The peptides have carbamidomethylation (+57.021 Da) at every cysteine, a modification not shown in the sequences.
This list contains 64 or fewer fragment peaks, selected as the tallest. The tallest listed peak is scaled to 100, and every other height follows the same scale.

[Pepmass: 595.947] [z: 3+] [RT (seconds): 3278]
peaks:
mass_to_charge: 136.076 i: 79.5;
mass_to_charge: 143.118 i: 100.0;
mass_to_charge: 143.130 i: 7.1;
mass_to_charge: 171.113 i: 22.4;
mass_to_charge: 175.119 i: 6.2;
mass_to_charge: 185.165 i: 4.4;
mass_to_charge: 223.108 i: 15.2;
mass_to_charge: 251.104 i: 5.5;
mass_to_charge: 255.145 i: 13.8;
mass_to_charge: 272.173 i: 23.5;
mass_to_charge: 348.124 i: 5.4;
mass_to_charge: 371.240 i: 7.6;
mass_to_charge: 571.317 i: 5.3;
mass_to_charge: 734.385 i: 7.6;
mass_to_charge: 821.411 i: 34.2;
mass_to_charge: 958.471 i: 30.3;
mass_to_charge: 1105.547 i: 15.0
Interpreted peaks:
175.119  y1 +R
272.173  y2 +P
371.240  y3 +V
571.317  y5 +AE
734.385  y6 +Y
821.411  y7 +S
958.471  y8 +H
1105.547  y9 +F
171.113  b2 +AV
255.145  y2-NH3
143.118  a2
223.108  int. YS-CO
251.104  int. YS
348.124  int. SME
136.076  imm(Y)
Proposed sequence: AVYSMEFHSYAEVPR
Conf.: 0.99
Lower-ranked matches: none found
Elemental formula: C81H116N20O24S; Cleavages seen: 9 of 14; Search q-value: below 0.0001; Source protein: Elongation factor G (fusA, A0A4Y4B0X9); Position in protein: 677-691; Precursor neutral mass: 1784.819 Da; Order taken from the database: A1-V2, Y3-E6, A11-E12

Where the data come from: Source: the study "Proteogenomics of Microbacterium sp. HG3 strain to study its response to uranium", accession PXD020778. Sample from Microbacterium sp. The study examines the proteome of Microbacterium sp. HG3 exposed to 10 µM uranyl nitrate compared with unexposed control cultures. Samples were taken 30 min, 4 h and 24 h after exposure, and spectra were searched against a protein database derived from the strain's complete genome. Conditions of this sample: strain: HG3. The protease here was trypsin. Run on Q Exactive HF.